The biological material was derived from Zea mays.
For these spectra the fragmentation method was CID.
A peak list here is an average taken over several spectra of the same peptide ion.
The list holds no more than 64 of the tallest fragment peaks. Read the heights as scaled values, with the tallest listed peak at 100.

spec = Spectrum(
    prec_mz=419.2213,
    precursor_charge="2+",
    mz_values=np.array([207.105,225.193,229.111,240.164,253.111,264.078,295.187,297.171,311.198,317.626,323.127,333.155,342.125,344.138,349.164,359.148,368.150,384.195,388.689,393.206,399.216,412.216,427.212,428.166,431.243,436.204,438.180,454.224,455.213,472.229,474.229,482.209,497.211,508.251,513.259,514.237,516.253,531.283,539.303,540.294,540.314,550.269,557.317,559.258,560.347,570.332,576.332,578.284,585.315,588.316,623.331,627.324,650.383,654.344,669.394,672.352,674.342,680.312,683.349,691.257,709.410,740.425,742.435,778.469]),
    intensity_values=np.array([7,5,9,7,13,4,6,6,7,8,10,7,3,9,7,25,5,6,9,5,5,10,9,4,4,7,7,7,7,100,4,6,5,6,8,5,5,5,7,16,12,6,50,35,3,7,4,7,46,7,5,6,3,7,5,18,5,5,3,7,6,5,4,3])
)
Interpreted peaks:
ion	m/z
y2 +SF	253.111
b3 +KDD	359.148
b4 +L	472.229
b5 +I	585.315
b6 +S	672.352
b3-NH3	342.125
b4-H2O	454.224
b4-NH3	455.213
b6-H2O	654.344
a5	557.317
int DDL	344.138
Possible identities: {"KDDLISF": "95%"}
Mods: none
Intensity explained: 44%
Bond coverage: 4 of 6
Order not fixed by the main ion series: K1-D3